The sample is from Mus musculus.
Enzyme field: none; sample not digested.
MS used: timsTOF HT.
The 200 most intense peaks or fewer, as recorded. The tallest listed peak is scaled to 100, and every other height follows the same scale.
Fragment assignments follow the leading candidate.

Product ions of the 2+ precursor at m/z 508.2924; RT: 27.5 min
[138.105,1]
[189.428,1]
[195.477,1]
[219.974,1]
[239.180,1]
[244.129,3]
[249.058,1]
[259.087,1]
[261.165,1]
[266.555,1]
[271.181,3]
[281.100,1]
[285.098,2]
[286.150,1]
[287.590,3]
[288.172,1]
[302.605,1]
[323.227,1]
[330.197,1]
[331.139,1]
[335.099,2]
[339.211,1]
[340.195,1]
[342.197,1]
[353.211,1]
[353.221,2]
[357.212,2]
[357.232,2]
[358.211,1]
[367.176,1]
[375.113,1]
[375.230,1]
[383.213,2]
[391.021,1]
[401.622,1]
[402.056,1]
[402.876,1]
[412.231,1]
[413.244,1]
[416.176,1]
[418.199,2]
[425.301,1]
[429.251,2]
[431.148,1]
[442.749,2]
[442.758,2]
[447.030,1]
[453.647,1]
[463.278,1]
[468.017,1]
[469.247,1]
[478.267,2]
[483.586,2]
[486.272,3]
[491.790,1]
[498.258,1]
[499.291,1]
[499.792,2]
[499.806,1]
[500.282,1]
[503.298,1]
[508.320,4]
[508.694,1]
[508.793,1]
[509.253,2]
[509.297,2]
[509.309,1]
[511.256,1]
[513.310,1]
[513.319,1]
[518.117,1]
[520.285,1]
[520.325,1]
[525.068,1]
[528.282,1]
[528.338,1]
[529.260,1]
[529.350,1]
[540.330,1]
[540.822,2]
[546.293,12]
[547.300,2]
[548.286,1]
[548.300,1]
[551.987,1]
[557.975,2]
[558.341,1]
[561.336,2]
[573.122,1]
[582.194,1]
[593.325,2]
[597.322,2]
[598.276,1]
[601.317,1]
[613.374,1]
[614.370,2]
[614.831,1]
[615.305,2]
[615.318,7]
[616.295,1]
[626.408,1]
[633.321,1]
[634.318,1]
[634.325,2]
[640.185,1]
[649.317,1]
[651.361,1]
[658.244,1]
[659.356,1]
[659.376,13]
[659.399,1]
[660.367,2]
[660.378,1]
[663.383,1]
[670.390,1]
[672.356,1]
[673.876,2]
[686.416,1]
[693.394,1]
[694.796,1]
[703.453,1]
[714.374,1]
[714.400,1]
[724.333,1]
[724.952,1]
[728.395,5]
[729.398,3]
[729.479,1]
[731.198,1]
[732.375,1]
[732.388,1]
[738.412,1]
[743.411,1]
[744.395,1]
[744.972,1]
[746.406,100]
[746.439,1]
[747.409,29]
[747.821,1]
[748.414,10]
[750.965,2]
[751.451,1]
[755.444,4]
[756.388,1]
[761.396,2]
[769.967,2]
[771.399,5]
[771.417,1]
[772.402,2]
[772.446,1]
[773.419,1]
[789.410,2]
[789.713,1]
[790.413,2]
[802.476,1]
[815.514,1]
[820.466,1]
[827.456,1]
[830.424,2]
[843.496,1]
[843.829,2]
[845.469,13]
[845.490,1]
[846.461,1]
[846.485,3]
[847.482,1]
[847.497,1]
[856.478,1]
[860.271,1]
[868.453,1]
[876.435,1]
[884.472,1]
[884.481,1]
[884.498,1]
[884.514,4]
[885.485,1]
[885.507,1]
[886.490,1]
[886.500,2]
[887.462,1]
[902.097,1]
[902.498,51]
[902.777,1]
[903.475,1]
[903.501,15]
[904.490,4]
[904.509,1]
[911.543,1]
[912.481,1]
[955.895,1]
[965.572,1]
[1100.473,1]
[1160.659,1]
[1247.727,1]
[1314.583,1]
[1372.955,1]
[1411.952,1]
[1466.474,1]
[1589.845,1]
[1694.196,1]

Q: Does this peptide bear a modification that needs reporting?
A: No.

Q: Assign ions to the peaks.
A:
y4+: 546.293
y5+: 659.376
y5++: 330.197
y6+: 746.406
y7+: 845.469
y8+: 902.498
b4+: 357.212
b6+: 626.408
b7+: 755.444
b8+: 884.481
b8++: 442.749
y4-H2O+: 528.282
y4-NH3+: 529.260
y6-H2O+: 728.395
y7-H2O+: 827.456
y8-NH3+: 885.485
b4-H2O+: 339.211
b7-NH3+: 738.412
p-H2O++: 499.291
p-NH3++: 499.792
int. GVS: 244.129
int. RE: 286.150
int. SIRE: 486.272
y4+ 13C: 547.300
y4+ 13C2: 548.300
y5+ 13C: 660.378
y6-H2O+ 13C: 729.398
y6+ 13C: 747.409
y6+ 13C2: 748.414
y8-NH3+ 13C: 886.490
y8+ 13C: 903.501
y8+ 13C2: 904.509

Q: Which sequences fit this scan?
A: LGVSIREEL
ID confidence: confident, 99%

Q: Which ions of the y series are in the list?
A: y4, y5, y6, y7 and y8.

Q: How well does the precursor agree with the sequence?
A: The calculated m/z equals 508.2928; accordingly, the error equals -0.7 ppm.

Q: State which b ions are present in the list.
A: b4, b6, b7 and b8.

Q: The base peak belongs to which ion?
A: That's y6+ at m/z 746.406, in other words the last 6 residues (SIREEL), charge 1+.